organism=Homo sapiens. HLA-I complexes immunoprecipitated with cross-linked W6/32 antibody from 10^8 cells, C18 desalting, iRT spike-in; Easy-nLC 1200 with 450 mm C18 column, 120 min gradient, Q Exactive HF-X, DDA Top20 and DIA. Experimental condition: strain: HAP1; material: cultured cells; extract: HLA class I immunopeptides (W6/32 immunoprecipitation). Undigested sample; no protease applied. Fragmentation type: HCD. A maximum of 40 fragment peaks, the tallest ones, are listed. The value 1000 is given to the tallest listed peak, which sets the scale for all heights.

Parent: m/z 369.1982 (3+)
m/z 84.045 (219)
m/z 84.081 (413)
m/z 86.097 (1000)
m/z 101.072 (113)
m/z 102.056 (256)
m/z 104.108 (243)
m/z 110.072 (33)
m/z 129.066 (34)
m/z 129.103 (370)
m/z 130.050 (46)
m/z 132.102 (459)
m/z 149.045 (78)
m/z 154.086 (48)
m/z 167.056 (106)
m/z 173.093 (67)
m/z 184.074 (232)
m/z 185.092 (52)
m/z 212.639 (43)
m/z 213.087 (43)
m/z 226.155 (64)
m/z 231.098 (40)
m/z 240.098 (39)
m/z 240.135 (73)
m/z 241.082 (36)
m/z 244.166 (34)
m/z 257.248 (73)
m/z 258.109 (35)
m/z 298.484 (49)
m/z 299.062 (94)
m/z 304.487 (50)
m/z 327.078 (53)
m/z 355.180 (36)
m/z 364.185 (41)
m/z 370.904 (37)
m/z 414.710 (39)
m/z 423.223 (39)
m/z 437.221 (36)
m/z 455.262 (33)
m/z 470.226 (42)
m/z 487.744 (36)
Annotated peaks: 84.045 is imm(E-H2O), 84.081 is imm(K-NH3), 86.097 is imm(L/I), 101.072 is imm(Q), 102.056 is imm(E), 132.102 is y1, 240.135 is b2-H2O, 364.185 is b6-NH3 2+, 437.221 is b7 2+, 487.744 is b8 2+
Best match: KEKTEQETL 0.65; alternatively KPDETSKTSI 0.10
Neutral mass: 1104.573 Da